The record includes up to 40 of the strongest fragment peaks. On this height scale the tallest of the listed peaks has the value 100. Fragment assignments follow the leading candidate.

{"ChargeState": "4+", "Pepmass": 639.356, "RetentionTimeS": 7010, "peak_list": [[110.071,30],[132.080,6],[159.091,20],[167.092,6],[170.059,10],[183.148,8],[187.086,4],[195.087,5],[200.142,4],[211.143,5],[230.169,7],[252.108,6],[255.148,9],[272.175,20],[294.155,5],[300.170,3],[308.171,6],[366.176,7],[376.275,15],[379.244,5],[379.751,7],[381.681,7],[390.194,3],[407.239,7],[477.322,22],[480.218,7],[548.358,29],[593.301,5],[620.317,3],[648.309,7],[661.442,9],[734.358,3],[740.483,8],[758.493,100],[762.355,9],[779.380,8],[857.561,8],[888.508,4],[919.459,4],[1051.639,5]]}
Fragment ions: y5 758.493 | H immonium 110.071 | y3 548.358 | y2 477.322 | a2 272.175 | W immonium 159.091 | y1 376.275 | y4 661.442 | b6-NH3 762.355 | y6 857.561 | y5-H2O 740.483 | PL-CO internal 183.148 | b6 779.380 | y5^2+ 379.751 | VIGH internal 407.239 | DIH internal 366.176 | DIHN internal 480.218 | tag ion 230.169 | b6-NH3^2+ 381.681 | IGH internal 308.171 | HN internal 252.108 | GH-CO internal 167.092 | y8 1051.639 | GHV internal 294.155 | PL internal 211.143 | GH internal 195.087 | y15^2+ 888.508 | b2 300.170 | b6^2+ 390.194
Ranking: {"WIDIHNPATNEVIGHVPLATK(tmt)": "90%"}
PTMs: a TMT 6/10/11-plex tag on K21; Theoretical neutral mass: 2553.3906 Da; Bond coverage: 9 of 20; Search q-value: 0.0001; Protein match: methylmalonate-semialdehyde dehydrogenase (CoA acylating) (ALDH6A1, A0ABI8AAA9); Location: 91-111; Species: Felis catus; Residues the ladder does not order: W1-I2, D3-N6, P7-I13, G14-H15

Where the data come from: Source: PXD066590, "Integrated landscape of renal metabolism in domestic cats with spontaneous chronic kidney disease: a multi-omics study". The biological source of the sample is Felis catus. Experimental condition: material: kidney cortex. The protease used was trypsin. The instrument was Orbitrap Fusion Lumos.